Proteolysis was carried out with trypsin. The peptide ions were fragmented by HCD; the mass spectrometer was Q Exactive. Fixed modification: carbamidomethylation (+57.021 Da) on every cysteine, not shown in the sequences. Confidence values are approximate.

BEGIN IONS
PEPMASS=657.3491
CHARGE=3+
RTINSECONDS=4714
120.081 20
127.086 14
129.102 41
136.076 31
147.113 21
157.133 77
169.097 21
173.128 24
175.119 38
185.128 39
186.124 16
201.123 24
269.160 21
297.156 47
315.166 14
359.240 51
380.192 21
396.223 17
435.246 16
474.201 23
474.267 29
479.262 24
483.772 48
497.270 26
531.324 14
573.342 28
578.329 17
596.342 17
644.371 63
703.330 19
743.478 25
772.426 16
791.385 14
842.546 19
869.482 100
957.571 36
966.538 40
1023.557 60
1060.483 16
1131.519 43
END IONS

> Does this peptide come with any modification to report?
Yes, the peptide is modified: oxidation on M10.

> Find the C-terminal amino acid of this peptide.
It is arginine (R).

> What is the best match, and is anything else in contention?
VGGTVTVVSM[Oxidation]GPPQAVDALR
Certainty: 0.99

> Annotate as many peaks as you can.
y8 = 869.482, internal AL-CO = 157.133, y6 = 644.371, y10 = 1023.557, y3 = 359.240, y9(2+) = 483.772, b4-H2O = 297.156, a2 = 129.102, y9 = 966.538, internal AL = 185.128, y1 = 175.119, y4 = 474.267, b6-H2O = 497.270, internal TV-CO = 173.128, internal TV = 201.123, internal GPPQ = 380.192, b5-H2O = 396.223, b7-H2O = 596.342, y7 = 772.426, y8(2+) = 435.246, a3 = 186.124, b4 = 315.166